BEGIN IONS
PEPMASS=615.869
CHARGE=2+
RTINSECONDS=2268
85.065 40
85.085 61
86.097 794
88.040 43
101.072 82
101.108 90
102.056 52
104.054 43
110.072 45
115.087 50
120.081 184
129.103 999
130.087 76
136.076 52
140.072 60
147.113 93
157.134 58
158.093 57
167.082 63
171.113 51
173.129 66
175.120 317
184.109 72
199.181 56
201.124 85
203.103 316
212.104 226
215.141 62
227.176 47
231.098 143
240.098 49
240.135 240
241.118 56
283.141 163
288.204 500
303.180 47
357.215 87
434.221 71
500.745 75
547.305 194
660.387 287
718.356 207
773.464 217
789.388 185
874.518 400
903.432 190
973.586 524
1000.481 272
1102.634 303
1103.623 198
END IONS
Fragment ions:
ion	m/z
y1 +R	175.12
y2 +Q	303.18
y3 +M	434.22
y4 +L	547.31
y5 +I	660.39
y6 +L	773.46
y7 +T	874.52
y8 +V	973.59
y9 +E	1102.63
b3 +KEV	357.22
y1-NH3	158.09
b2-H2O	240.14
b2-NH3	241.12
a1	101.11
VT-CO internal	173.13
LI-CO internal	199.18
VT internal	201.12
TL internal	215.14
LI internal	227.18
L/I immonium	86.10
Q immonium	101.07
E immonium	102.06
M immonium	104.05
Proposed sequence: KEVTLILMQR
Estimated confidence: 99%
Calculated mass: 1229.7166 Da | Matched intensity: 48% | Cleavages seen: 9 of 9 | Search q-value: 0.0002

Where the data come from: The sample comes from Dictyostelium discoideum. The proteins underwent trypsin digestion. Mass spectrometer: Q Exactive. Fragmentation method: HCD.